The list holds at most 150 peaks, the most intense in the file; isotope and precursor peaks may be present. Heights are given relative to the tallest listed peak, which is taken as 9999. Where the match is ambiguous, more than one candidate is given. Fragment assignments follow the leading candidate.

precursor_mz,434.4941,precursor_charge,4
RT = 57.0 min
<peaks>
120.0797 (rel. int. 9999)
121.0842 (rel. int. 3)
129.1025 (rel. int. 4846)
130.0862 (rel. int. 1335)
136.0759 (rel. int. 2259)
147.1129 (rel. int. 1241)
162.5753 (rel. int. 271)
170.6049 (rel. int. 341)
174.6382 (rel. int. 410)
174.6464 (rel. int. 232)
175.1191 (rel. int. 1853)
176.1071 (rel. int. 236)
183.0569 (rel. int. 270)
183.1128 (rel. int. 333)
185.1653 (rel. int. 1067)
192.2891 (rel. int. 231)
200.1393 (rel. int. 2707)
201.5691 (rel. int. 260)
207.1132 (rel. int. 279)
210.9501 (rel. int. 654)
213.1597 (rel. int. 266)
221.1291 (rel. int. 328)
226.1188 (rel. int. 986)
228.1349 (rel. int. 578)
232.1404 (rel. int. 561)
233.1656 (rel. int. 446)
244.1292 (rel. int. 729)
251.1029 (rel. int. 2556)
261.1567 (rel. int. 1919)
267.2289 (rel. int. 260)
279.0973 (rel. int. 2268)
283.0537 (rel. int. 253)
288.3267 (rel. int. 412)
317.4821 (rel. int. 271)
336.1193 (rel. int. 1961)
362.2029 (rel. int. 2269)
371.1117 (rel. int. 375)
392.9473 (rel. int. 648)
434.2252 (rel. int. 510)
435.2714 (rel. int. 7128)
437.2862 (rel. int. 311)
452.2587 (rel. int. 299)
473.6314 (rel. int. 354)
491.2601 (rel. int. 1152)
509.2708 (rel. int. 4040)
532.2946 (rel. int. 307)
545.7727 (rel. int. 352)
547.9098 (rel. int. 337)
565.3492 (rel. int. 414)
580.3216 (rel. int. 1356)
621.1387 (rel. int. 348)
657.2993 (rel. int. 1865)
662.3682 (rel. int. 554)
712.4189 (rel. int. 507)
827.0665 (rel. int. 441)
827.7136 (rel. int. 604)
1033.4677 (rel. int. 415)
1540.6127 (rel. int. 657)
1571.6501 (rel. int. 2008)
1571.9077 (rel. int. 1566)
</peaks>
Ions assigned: 120.08 imm. F, 121.08 imm. F M+1, 129.10 y1-H2O, 130.09 y1-NH3, 147.11 y1, 185.17 int(VL-CO), 200.14 a2, 213.16 int(VL), 228.13 b2, 244.13 y2-NH3, 261.16 y2, 362.20 y3, 452.26 int(KSHV), 491.26 y4-H2O, 509.27 y4, 580.32 b5, 662.37 b6-NH3
Top hit: NLKSHVLFSSIFTNK
Probability: 0.90
Monoisotopic mass: 1733.9465 Da; Error: +0.5 ppm; Matched intensity: 48%; Cleavages seen: 6 of 14; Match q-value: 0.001; Organism: Schistosoma mansoni; Precursor neutral mass: 1733.947 Da; Order taken from the database: N1-L2, K3-H5, V6-I11

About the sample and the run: The biological material was derived from Schistosoma mansoni. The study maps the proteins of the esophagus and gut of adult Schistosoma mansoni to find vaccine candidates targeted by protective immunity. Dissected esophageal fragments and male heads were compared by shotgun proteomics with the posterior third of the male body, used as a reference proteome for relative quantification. Sample details: material: esophageal fragment; time: adult, 45 days after mouse infection. The protease used was trypsin.